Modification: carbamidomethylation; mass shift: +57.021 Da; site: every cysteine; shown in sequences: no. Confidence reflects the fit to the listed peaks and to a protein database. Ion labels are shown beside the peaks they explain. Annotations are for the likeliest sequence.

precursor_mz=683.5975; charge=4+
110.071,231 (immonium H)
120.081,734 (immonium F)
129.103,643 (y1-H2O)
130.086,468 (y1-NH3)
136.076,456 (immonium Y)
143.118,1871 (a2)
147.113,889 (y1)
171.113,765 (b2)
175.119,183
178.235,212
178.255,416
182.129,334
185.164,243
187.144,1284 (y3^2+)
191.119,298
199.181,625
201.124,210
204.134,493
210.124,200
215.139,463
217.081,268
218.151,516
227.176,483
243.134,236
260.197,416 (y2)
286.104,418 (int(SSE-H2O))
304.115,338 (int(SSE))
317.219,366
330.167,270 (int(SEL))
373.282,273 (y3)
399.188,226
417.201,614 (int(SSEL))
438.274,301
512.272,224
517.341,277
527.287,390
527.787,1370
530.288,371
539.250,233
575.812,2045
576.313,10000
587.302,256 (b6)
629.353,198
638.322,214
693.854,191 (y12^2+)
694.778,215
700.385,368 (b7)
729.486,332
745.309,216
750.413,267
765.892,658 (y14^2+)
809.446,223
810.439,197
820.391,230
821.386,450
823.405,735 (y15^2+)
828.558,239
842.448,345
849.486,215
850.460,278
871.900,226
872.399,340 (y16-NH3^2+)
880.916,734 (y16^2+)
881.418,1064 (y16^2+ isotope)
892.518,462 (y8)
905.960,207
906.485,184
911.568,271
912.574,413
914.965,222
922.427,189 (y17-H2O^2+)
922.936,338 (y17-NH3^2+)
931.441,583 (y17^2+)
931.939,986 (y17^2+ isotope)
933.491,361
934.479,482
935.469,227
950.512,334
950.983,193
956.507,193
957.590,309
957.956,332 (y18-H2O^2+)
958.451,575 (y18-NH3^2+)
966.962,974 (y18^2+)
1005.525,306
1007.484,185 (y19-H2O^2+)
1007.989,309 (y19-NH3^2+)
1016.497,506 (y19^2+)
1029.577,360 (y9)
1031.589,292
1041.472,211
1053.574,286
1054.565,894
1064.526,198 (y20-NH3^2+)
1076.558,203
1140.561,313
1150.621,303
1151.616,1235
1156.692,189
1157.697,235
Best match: AVSSELLVATDDGSYGHHGFVTDLLK (prob. 0.99)
Mods: none | Formula: C121H187N31O41 | Monoisotopic mass: 2730.3501 Da | Explained intensity: 38% | Measured neutral mass: 2730.361 Da

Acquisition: The sample is from Moorella thermoacetica ATCC 39073. For digestion, trypsin was used. Instrument and fragmentation method: Orbitrap Fusion Lumos, HCD.